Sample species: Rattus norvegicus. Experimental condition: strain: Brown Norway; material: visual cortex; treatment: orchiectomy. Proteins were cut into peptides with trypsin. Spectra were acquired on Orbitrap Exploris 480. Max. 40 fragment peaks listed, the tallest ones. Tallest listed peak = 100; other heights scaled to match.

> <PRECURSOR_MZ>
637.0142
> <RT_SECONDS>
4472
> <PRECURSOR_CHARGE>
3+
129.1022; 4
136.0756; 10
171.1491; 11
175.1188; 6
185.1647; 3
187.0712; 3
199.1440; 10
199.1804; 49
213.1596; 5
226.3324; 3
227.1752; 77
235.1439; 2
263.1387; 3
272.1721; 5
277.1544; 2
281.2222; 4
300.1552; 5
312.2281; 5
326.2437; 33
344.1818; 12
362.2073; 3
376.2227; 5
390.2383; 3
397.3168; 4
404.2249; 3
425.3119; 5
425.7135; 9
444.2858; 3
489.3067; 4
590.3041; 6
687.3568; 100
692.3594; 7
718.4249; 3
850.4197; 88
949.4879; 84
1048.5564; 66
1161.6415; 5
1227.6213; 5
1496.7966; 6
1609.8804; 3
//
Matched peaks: 175.1188 is y1 +R; 272.1721 is y2 +P; 1227.6213 is y11; 692.3594 is y13^2 +GV; 1496.7966 is y14 +L; 1609.8804 is y15 +L; 187.0712 is b2 +DA; 300.1552 is b3 +L; 687.3568 is y5-NH3; 344.1818 is y5-NH3^2
Candidate sequences:
1. DALLLGVPAGSNPFREPR [probable, 90%]
Chemical formula: C85H137N25O25
Calculated monoisotopic mass: 1908.0217 Da
Error: -0.5 ppm
Backbone bonds with an ion: 7 of 17
From protein: Guanine nucleotide-binding protein subunit gamma (Gng10, Q3KRE3)
Location: 46-63
Neutral mass: 1908.021 Da
Order taken from the database: D1-A2, G6-V7, P8-E16
Likely co-fragmented peptide: LLVVYPWTQR/2 at m/z 637.87, with 227.1752 is b2; 326.2437 is b3; 404.2249 is y3; 425.3119 is b4; 590.3041 is y4; 850.4197 is y6; 949.4879 is y7; 1048.5564 is y8; 1161.6415 is y9